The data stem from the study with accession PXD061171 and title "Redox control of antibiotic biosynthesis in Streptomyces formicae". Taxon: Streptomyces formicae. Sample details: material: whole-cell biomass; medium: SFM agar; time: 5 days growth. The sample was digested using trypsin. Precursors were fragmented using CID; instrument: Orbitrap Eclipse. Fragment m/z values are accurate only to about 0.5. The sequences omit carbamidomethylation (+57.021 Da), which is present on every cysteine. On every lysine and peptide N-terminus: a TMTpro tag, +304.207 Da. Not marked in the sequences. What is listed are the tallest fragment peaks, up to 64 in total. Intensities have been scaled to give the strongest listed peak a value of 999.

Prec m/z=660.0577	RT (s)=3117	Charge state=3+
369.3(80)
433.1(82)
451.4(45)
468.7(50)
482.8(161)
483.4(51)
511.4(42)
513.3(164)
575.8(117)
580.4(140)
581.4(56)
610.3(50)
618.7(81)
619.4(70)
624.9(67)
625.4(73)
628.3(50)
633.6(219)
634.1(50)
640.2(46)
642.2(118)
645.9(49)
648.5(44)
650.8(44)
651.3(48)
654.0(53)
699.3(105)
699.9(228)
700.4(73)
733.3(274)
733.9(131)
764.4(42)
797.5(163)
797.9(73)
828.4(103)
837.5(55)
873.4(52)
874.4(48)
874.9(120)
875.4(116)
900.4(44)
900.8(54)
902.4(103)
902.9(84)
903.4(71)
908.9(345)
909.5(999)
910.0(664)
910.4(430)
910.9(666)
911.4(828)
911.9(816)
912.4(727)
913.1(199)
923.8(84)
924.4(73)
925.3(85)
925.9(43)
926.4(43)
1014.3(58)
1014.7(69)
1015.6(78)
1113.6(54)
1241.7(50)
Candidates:
1. KQVGESVEQPLR (90%)
Modifications: only the fixed ones | Calculated monoisotopic mass: 1977.1504 Da | Error: +0.4 ppm | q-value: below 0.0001
Peak identities:
513.3: y4
642.2: y5
828.4: y7
1014.7: y9
1113.6: y10
1241.7: y11
369.3: b1^2
433.1: b2^2
482.8: b3^2
511.4: b4^2
575.8: b5^2
619.4: b6^2
733.3: b8^2
797.5: b9^2
902.4: b11^2